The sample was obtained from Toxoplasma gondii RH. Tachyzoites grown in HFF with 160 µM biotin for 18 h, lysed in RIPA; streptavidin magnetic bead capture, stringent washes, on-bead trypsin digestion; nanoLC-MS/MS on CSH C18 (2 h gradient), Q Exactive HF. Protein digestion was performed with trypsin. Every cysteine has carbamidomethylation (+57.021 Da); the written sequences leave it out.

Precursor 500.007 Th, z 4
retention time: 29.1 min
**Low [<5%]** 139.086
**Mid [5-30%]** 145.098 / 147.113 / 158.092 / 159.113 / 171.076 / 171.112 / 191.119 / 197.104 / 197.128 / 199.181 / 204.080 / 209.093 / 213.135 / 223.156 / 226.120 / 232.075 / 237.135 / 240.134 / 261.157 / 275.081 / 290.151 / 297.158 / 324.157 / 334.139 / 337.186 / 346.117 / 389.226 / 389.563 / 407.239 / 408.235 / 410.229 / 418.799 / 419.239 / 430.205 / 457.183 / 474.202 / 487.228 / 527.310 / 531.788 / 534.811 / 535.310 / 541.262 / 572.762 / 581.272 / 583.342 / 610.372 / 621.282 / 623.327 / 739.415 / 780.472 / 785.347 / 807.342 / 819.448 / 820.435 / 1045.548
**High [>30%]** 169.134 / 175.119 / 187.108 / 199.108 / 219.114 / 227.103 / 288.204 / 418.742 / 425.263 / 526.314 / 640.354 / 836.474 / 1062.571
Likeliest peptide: KNCAFGEKPEPVNTHLR
P(correct): 0.99
Mods: only the fixed ones
Molecular formula: C86H137N27O26S
Share of listed intensity explained: 76%
Backbone bonds with an ion: 10 of 16
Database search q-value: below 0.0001
Protein match: 40S ribosomal protein S15, putative (BN1205_034990, B9PSN8)
Stretches of unproven order: K1-F5, G6-E7, P9-E10
Ions assigned: 175.119 = y1; 288.204 = y2; 425.263 = y3; 213.135 = y3 2+; 526.314 = y4; 640.354 = y5; 739.415 = y6; 836.474 = y7; 418.742 = y7 2+; 1062.571 = y9; 531.788 = y9 2+; 621.282 = b5; 807.342 = b7; 581.272 = b10 2+; 158.092 = y1-NH3; 408.235 = y3-NH3; 623.327 = y5-NH3; 819.448 = y7-NH3; 410.229 = y7-NH3 2+; 1045.548 = y9-NH3; 226.120 = b2-NH3; 457.183 = b4-NH3; 572.762 = b10-NH3 2+; 169.134 = int(PV-CO); 191.119 = int(AF-CO); 197.128 = int(PV); 199.108 = int(PE-CO); 204.080 = int(CA-CO); 209.093 = int(PE-H2O); 219.114 = int(AF); 227.103 = int(PE); 232.075 = int(CA); 275.081 = int(NC); 324.157 = int(PEP); 334.139 = int(FGE); 346.117 = int(NCA)